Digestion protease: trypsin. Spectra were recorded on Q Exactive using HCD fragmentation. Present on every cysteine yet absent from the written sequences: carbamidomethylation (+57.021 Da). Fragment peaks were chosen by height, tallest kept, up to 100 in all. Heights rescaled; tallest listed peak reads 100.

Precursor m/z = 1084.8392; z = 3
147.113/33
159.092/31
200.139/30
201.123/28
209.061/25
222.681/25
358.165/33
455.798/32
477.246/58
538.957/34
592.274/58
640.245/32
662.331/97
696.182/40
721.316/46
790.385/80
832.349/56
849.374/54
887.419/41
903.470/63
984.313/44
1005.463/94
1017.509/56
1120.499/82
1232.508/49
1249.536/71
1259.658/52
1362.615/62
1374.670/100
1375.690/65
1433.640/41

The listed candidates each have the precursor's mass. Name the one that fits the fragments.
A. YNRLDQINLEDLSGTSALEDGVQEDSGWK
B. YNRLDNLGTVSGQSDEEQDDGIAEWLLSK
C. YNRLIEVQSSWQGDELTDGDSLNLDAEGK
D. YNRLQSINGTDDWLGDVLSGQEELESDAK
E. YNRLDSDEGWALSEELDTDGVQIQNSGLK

Choice A, YNRLDQINLEDLSGTSALEDGVQEDSGWK. Matched b and y ions per candidate: 15 for A, 3 for B, 1 for C, 2 for D and 4 for E.

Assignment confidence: strong
Ion assignments: y1 = 147.11; y4 = 477.25; y5 = 592.27; y6 = 721.32; y7 = 849.37; y9 = 1005.46; y10 = 1120.50; y11 = 1249.54; y12 = 1362.62; y13 = 1433.64; b5 = 662.33; b6 = 790.39; b7 = 903.47; b8 = 1017.51; b11 = 1374.67; y7-NH3 = 832.35; y11-NH3 = 1232.51; internal-LS = 201.12; internal-LED = 358.17; imm. W = 159.09